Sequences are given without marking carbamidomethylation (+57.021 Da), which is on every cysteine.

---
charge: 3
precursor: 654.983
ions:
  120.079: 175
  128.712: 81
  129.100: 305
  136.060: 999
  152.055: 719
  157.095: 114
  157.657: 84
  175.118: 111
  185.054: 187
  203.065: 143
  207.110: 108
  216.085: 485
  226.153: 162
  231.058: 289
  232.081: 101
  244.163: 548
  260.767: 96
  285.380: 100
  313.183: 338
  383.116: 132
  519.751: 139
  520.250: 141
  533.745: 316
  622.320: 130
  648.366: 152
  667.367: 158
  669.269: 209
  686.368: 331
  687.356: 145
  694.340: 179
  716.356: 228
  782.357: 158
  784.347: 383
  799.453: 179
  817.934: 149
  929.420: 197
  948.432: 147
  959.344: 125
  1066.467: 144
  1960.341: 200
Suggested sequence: DDTSLHLFHISTGKS[+79.9663]PK
Reliability: very strong
Could also be: none
Molecular formula: C83H132N23O30P; Calculated mass: 1961.9248 Da; Share of listed intensity explained: 51%; Bond coverage: 8 of 16; From protein: Ankyrin repeat domain-containing protein 12 (ANKRD12, Q6UB98); Residues: 529-545; Protein's organism: Homo sapiens; Observed mass: 1961.927 Da
Ion assignments:
Imm-F: 120.079
y1-H2O: 129.100
y3-H3PO4²⁺: 157.095
a2: 203.065
y2-H2O: 226.153
b2: 231.058
y2: 244.163
y3-H3PO4: 313.183
b9²⁺: 533.745
prec-H3PO4³⁺: 622.320
y12-H3PO4²⁺: 667.367
b6: 669.269
y7-H3PO4: 686.368
y12²⁺: 716.356
b7: 782.357
y7: 784.347
y8-H3PO4: 799.453
y15-H3PO4²⁺: 817.934
b8: 929.420
b9: 1066.467

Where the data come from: Origin (species): Homo sapiens. The experiment used Orbitrap Fusion as its mass spectrometer.